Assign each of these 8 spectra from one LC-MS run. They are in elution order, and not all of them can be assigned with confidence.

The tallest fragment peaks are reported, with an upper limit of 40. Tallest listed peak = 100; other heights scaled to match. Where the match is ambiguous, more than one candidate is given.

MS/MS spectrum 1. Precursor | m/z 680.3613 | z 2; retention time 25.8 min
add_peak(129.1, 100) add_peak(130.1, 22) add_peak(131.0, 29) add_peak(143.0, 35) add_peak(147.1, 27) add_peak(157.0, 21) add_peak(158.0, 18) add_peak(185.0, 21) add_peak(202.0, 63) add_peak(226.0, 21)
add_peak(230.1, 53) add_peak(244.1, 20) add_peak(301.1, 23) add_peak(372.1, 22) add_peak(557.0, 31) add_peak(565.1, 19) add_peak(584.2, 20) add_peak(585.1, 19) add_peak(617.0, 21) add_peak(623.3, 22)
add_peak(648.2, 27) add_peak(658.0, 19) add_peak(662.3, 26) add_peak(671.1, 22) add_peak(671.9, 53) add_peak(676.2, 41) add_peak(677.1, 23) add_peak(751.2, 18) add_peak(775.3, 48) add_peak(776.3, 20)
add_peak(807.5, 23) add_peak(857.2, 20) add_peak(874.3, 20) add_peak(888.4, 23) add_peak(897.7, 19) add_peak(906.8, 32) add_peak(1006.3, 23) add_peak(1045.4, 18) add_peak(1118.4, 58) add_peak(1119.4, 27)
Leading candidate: KLDEVVGANE[+57.0215]TK
Reliability: favoured
Lower-ranked matches: n/a
Fragment assignments: y_1-H2O = 129.1 | y_1 = 147.1 | y_2-H2O = 230.1 | b_10 2+ = 557.0 | precursor-H2O 2+ = 671.1 | y_6 = 676.2 | y_6 iso1 = 677.1 | y_7 = 775.3 | y_7 iso1 = 776.3 | y_8 = 874.3 | y_10 = 1118.4 | y_10 iso1 = 1119.4

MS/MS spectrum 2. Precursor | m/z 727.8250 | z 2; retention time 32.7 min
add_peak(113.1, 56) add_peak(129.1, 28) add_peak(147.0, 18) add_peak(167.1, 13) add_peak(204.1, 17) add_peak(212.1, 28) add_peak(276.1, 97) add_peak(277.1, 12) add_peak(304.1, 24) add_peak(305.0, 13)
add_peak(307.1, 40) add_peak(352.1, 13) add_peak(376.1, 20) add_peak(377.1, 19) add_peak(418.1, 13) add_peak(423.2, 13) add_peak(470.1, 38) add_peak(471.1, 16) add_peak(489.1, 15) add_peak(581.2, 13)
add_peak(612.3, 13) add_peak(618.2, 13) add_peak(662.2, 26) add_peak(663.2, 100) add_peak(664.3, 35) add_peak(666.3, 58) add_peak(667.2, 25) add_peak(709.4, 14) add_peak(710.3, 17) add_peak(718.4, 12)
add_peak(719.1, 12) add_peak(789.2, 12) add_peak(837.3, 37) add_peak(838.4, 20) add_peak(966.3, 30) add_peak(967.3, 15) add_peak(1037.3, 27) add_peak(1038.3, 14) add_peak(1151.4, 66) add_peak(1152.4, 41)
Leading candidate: [+57.0215]-M[+15.9949]VNAEGNPVYC[+57.0215]K
Reliability: uncertain
Lower-ranked matches: n/a
Fragment assignments: y_1-H2O = 129.1 | y_1 = 147.0 | a_2 = 276.1 | b_2 = 304.1 | y_2 = 307.1 | b_3 = 418.1 | y_3 = 470.1 | b_4 = 489.1 | b_5 = 618.2 | y_5 = 666.3 | y_5 iso1 = 667.2 | b_7 = 789.2 | y_7 = 837.3 | y_7 iso1 = 838.4 | y_8 = 966.3 | y_8 iso1 = 967.3 | y_9 = 1037.3 | y_9 iso1 = 1038.3 | y_10 = 1151.4 | y_10 iso1 = 1152.4

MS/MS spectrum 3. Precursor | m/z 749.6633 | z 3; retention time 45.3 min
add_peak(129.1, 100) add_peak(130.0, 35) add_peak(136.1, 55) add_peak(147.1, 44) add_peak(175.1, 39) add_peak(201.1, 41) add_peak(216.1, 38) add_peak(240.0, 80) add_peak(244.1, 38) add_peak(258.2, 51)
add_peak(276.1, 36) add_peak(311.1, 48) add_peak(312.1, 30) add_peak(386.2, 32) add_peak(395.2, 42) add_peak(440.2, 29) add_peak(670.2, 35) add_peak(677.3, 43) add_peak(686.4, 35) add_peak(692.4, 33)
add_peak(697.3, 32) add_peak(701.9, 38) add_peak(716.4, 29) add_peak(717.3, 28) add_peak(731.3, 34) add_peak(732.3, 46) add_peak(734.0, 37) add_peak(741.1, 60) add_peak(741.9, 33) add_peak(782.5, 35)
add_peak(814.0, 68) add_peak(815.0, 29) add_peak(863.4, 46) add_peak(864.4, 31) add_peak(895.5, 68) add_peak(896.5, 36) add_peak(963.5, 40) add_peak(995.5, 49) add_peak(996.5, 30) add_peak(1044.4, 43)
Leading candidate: EQAEYC[+57.0215]IENM[+15.9949]RPYVD[+57.0215]EK
Reliability: outside chance
Lower-ranked matches: EQAEYC[+57.0215]IE[+57.0215]NM[+15.9949]RPYVDEK (outside chance)
Fragment assignments for the leading candidate: y_1-H2O = 129.1 | imm(Y) = 136.1 | y_1 = 147.1 | b_2 = 258.2 | y_2 = 276.1 | b_4-H2O = 440.2 | y_10 2+ = 677.3 | y_11 2+ = 734.0 | y_12 2+ = 814.0 | y_13 2+ = 895.5 | y_7 = 963.5 | y_15 2+ = 995.5

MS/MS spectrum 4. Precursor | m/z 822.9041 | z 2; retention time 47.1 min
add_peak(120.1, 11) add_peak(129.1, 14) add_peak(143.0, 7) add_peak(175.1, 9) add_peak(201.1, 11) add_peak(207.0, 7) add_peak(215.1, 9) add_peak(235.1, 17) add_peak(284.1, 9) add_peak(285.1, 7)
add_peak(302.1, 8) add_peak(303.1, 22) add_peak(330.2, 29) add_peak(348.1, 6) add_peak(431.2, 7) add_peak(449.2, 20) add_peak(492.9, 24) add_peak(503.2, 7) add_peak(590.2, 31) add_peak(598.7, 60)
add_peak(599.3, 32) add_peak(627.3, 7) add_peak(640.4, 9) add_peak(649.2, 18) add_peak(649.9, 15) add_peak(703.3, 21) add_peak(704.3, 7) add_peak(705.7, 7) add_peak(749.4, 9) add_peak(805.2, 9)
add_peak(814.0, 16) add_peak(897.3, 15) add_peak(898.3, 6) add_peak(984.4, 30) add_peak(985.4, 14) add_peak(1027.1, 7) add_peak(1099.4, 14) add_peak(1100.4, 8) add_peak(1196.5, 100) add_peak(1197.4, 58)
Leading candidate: FSLTPDSH[+57.0215]LSAEQR
Reliability: favoured
Lower-ranked matches: n/a
Fragment assignments: y_1 = 175.1 | a_2 = 207.0 | b_2 = 235.1 | y_2 = 303.1 | b_3-H2O = 330.2 | b_3 = 348.1 | b_4-H2O = 431.2 | b_4 = 449.2 | y_8 2+ = 492.9 | y_4 = 503.2 | y_5 = 590.2 | y_10 2+ = 598.7 | y_11-H2O 2+ = 640.4 | y_11 2+ = 649.2 | y_6 = 703.3 | y_6 iso1 = 704.3 | y_12 2+ = 705.7 | y_13 2+ = 749.4 | precursor-H2O 2+ = 814.0 | y_7 = 897.3 | y_7 iso1 = 898.3 | y_8 = 984.4 | y_8 iso1 = 985.4 | y_9 = 1099.4 | y_9 iso1 = 1100.4 | y_10 = 1196.5 | y_10 iso1 = 1197.4

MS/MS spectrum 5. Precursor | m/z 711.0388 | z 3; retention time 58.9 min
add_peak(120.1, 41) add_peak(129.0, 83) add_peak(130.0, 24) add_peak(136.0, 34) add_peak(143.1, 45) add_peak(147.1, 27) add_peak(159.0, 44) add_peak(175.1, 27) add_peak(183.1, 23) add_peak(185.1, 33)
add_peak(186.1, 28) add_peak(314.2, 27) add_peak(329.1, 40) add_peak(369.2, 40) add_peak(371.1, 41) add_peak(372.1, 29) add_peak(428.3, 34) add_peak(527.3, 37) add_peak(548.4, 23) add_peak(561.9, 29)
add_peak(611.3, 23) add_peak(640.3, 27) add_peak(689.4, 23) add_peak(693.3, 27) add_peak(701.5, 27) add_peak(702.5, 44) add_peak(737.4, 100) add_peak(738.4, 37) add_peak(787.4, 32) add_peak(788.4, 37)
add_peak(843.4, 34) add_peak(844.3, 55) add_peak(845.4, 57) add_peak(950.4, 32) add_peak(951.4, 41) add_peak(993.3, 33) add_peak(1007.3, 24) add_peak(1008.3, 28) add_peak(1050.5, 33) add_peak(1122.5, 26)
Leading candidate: [+57.0215]-IKGVESC[+57.0215]FGSSGQPLVVPGR
Reliability: outside chance
Lower-ranked matches: IKGVE[+57.0215]SC[+57.0215]FGSSGQPLVVPGR (outside chance)
Fragment assignments for the leading candidate: imm(F) = 120.1 | a_1 = 143.1 | y_1 = 175.1 | y_3 = 329.1 | y_7 2+ = 369.2 | y_4 = 428.3 | y_5 = 527.3 | b_10 2+ = 561.9 | y_6 = 640.3 | y_7 = 737.4 | y_7 iso1 = 738.4 | b_18 2+ = 950.4 | b_10 = 1122.5

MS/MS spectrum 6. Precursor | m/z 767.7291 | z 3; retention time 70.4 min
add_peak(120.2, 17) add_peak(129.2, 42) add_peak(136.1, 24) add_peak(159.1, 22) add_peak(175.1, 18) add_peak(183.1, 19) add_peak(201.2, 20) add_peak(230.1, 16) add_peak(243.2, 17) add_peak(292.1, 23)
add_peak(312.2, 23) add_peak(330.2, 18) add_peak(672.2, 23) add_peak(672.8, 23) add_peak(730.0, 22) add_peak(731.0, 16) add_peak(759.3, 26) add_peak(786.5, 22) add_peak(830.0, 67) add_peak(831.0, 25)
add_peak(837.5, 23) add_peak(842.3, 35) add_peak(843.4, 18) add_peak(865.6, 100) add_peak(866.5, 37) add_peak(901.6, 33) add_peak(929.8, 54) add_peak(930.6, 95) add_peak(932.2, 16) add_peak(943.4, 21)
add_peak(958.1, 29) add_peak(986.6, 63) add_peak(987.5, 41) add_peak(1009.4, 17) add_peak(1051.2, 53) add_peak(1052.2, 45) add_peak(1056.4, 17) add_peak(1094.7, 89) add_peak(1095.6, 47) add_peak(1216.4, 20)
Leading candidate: ISELEASIDSLRVENGD[+57.0215]LQR
Reliability: favoured
Lower-ranked matches: ISELEASIDSLRVE[+57.0215]NGDLQR (outside chance)
Fragment assignments for the leading candidate: y_1 = 175.1 | b_2 = 201.2 | b_3 = 330.2 | y_11 2+ = 672.2 | y_6 = 759.3 | y_13 2+ = 786.5 | y_14 2+ = 830.0 | y_15 2+ = 865.6 | y_16 2+ = 929.8 | b_17 2+ = 943.4 | b_9 = 958.1 | y_17 2+ = 986.6 | y_18 2+ = 1051.2 | y_19 2+ = 1094.7

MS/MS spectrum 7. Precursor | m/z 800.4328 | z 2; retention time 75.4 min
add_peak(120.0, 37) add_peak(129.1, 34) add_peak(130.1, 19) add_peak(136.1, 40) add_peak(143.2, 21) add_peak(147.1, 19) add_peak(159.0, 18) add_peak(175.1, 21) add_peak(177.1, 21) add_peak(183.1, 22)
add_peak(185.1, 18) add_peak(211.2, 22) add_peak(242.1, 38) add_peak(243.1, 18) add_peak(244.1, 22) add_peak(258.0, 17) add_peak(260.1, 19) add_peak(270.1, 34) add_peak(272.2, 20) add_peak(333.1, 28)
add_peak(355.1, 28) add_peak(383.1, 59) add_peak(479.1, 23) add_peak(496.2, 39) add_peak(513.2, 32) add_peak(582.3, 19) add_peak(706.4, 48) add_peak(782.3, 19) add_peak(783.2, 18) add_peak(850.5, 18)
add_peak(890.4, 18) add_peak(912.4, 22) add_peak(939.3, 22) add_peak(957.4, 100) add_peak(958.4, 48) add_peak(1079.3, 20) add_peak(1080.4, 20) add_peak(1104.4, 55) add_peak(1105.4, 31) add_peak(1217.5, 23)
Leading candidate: [+57.0215]-DPILFPSFIHTQK
Reliability: uncertain
Lower-ranked matches: D[+57.0215]PILFPSFIHTQK (outside chance)
Fragment assignments for the leading candidate: imm(F) = 120.0 | y_1 = 147.1 | a_2 = 242.1 | y_2-NH3 = 258.0 | b_2 = 270.1 | a_3 = 355.1 | b_3 = 383.1 | y_8 2+ or b_4-NH3 = 479.1 | b_4 = 496.2 | y_4 = 513.2 | y_8 = 957.4 | y_8 iso1 = 958.4 | y_9 = 1104.4 | y_9 iso1 = 1105.4 | y_10 = 1217.5

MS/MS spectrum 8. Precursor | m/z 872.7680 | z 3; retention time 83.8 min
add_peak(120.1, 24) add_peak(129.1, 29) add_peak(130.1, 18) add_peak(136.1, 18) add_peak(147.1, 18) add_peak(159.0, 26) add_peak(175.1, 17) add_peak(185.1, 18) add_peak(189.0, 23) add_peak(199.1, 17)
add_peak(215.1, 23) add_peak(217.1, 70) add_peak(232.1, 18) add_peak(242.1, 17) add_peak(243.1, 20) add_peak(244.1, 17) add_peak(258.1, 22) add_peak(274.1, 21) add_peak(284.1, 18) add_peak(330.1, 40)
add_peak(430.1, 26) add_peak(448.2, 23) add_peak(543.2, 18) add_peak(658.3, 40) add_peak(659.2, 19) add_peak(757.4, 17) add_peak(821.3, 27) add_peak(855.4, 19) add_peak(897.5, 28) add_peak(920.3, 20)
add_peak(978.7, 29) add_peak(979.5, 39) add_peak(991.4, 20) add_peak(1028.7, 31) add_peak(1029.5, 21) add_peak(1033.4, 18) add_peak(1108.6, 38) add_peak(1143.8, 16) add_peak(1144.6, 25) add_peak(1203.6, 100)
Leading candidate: SELAC[+57.0215]VYSALILH[+57.0215]DDDVPITAEK
Reliability: outside chance
Lower-ranked matches: SELAC[+57.0215]VYSALILHDDD[+57.0215]VPITAEK (outside chance); SELAC[+57.0215]VYSALILHDD[+57.0215]DVPITAEK (outside chance); SELAC[+57.0215]VYSALILHD[+57.0215]DDVPITAEK (outside chance)
Fragment assignments for the leading candidate: y_1-H2O = 129.1 | imm(Y) = 136.1 | y_1 = 147.1 | a_2 = 189.0 | b_2-H2O = 199.1 | b_2 = 217.1 | y_2-H2O = 258.1 | b_3 = 330.1 | y_4-H2O = 430.1 | y_4 = 448.2 | b_5-H2O or y_5-H2O = 543.2 | y_6 = 658.3 | y_6 iso1 = 659.2 | y_7 = 757.4 | y_8-NH3 = 855.4 | y_16 2+ = 897.5 | y_18 2+ or b_18 2+ = 1028.7 | y_19 2+ = 1108.6 | y_20 2+ = 1144.6

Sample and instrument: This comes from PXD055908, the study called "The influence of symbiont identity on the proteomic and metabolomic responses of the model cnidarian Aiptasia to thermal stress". The sample under study is from Exaiptasia diaphana. Recorded for this sample: material: host tissue fraction (symbionts removed). Peptides were generated by digestion with trypsin. Fragmentation was carried out by HCD, with Orbitrap Fusion Lumos as the instrument. Fragment masses are of low resolution, good to about 0.5 m/z.